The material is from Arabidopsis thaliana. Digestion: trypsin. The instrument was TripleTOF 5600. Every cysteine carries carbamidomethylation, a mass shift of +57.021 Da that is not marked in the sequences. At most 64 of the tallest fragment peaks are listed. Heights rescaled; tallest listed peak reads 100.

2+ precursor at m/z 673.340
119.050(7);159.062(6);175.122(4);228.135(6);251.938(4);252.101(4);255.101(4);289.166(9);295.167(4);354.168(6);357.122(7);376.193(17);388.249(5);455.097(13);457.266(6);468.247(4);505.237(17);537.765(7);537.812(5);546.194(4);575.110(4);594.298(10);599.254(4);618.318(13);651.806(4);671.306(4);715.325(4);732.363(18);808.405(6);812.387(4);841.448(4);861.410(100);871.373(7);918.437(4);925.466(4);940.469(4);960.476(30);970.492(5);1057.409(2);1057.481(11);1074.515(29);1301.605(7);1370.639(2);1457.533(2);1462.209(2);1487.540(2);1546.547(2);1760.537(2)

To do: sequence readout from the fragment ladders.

The precursor at m/z 673.340 with charge 2+ has a neutral mass of 1344.665 Da.

For the y series, read from the C-terminus and start from water plus a proton (19.018):
y1 175.122: +156.104 = R
y2 289.166: +114.044 = N
y3 376.193: +87.027 = S
y4 505.237: +129.044 = E
y5 618.318: +113.081 = L/I
y6 732.363: +114.045 = N
y7 861.410: +129.047 = E
y8 960.476: +99.066 = V
y9 1074.515: +114.039 = N
Interval from the last y ion to the full peptide (MH+): 271.16 = a stretch of undetermined residues

Reading from the N-terminal end, the b series starts at a proton (1.007):
b? 841.448: +840.441 = a stretch of undetermined residues
b? 970.492: +129.044 = E
MH+ less water exceeds the last b ion by 357.17, corresponding to a stretch of undetermined residues

Putting the steps together: <gap 271.16>NVENLESNR. This is not a full sequence. L = Leu or Ile.

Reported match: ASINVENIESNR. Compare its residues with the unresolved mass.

The gap of 271.16 is ASI, calculated 271.153.
Its calculated mass is 1344.663 Da, and the precursor gives 1344.665.

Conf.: almost certain
Identified fragments: 861.410: y7, 960.476: y8, 1074.515: y9, 732.363: y6, 376.193: y3, 505.237: y4, 618.318: y5, 1057.481: y9-NH3, 594.298: y10++, 289.166: y2, 537.765: y9++, 228.135: int. IN, 970.492: b9, 175.122: y1, 468.247: b5-NH3, 715.325: y6-NH3, 841.448: b8